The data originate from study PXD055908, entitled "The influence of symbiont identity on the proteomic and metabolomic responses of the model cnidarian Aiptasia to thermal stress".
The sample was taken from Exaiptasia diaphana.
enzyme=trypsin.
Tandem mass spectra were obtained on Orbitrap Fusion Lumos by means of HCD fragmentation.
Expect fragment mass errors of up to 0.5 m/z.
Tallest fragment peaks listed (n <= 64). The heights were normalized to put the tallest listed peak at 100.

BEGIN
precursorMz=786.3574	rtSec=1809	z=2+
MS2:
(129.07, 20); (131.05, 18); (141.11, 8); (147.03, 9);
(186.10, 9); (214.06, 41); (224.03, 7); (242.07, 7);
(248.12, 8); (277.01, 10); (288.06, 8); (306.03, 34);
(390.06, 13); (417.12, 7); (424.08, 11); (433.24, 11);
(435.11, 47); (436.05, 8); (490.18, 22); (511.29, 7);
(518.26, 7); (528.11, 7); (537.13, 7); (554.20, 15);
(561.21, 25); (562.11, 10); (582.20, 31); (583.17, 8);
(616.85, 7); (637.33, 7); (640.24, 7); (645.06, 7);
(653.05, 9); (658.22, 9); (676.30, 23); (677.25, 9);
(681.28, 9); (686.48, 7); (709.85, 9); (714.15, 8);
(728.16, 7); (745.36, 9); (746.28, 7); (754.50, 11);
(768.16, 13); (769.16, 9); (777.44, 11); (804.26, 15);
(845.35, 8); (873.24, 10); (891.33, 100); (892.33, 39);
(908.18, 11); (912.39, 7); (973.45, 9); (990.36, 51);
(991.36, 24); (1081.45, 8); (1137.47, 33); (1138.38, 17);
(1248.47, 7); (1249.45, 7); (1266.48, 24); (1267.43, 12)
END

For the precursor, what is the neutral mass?
1570.700 Da [(m/z − 1.00728) × 2].

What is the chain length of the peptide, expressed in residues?
Number of residues: 14.

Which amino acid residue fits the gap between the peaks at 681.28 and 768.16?
Subtraction gives 86.88, which matches the residue mass of serine (S) (87.03).

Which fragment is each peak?
y1 +K at 147.03 | y2 +T at 248.12 | y4 +GQ at 433.24 | y5 +G at 490.18 | y6 +A at 561.21 | y7 +D at 676.30 | y8 +Q at 804.26 | y9 +S at 891.33 | y10 +V at 990.36 | y11 +F at 1137.47 | y12 +E at 1266.48 | b2 +[Carbamidomethyl]-TM[Oxidation] at 306.03 | b3 +E at 435.11 | b4 +F at 582.20 | b5 +V at 681.28 | b6 +S at 768.16 | y1-H2O at 129.07 | y7-H2O at 658.22 | y9-H2O at 873.24 | y10-NH3 at 973.45 | y12-H2O at 1248.47 | y12-NH3 at 1249.45 | b2-H2O at 288.06 | b3-H2O at 417.12 | a1 at 131.05 | a4 at 554.20 | precursor-H2O(2+) at 777.44 | b3 iso1 at 436.05 | y6 iso1 at 562.11 | b4 iso1 at 583.17 | y7 iso1 at 677.25 | y9 iso1 at 892.33 | y10 iso1 at 991.36 | y11 iso1 at 1138.38 | y12 iso1 at 1267.43

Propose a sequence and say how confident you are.
[Carbamidomethyl]-TM[Oxidation]EFVSQDAGGQTK
Confidence: probable, 85%
Other possibilities: none of these - outside chance, 15%

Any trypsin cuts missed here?
Count: 0.

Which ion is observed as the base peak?
m/z 891.33 is identified as y9, representing the last 9 residues (SQDAGGQTK), charge 1+.

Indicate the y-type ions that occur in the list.
y1, y2, y4, y5, y6, y7, y8, y9, y10, y11 and y12.

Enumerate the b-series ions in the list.
b2, b3, b4, b5 and b6.